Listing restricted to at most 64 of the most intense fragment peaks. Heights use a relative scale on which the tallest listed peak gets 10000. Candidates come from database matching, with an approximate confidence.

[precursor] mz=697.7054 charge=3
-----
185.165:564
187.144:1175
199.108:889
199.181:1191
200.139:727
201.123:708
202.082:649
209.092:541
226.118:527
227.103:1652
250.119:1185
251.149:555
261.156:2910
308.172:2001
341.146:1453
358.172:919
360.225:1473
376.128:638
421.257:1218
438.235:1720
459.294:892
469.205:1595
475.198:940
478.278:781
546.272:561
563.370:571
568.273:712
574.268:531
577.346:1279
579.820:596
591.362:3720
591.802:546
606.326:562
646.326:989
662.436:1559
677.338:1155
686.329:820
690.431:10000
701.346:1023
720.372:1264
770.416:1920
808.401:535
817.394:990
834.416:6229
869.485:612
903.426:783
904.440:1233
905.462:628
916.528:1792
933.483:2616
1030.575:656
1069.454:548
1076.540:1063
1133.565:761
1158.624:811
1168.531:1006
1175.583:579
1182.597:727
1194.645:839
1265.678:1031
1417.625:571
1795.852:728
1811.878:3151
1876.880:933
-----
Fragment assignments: 261.156 (y2+); 360.225 (y3+); 459.294 (y4+); 606.326 (y5+); 720.372 (y6+); 834.416 (y7+); 933.483 (y8+); 1175.583 (y10+); 701.346 (y12++); 308.172 (b3+); 421.257 (b4+); 478.278 (b5+); 591.362 (b6+); 690.431 (b7+); 916.528 (b9+); 1030.575 (b10+); 1158.624 (b11+); 579.820 (b11++); 770.416 (y7-CH4SO+); 817.394 (y7-NH3+); 869.485 (y8-CH4SO+); 808.401 (b15-NH3++); 563.370 (a6+); 662.436 (a7+); 199.108 (int(PE-CO)); 209.092 (int(PE-H2O)); 227.103 (int(PE)); 251.149 (int(LH)); 341.146 (int(PEN)); 376.128 (int(NNM(+15.99))); 469.205 (int(PENQ)); 475.198 (int(VNNM(+15.99))); 568.273 (int(PENQV))
Putative IDs:
- GLHIGLVPENQVNNM(+15.99)VVNK 0.99
Modified residues: oxidation on M15; Elemental formula: C90H151N27O28S; Monoisotopic mass: 2090.0943 Da; Bonds covered: 14 of 18; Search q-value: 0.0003; Source protein: Exportin-T (LOS1, P33418); Position in protein: 735-753; Order taken from the database: G1-H3, P8-E9, N18-K19

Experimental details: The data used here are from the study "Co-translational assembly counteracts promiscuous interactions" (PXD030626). Source organism: Saccharomyces cerevisiae. Sample details: material: affinity pull-down eluate. Enzymatic digestion was performed using trypsin. The mass spectrometer used for acquisition was Orbitrap Fusion Lumos. Multiply charged fragments may be listed at their singly charged m/z, since the data were charge-deconvoluted.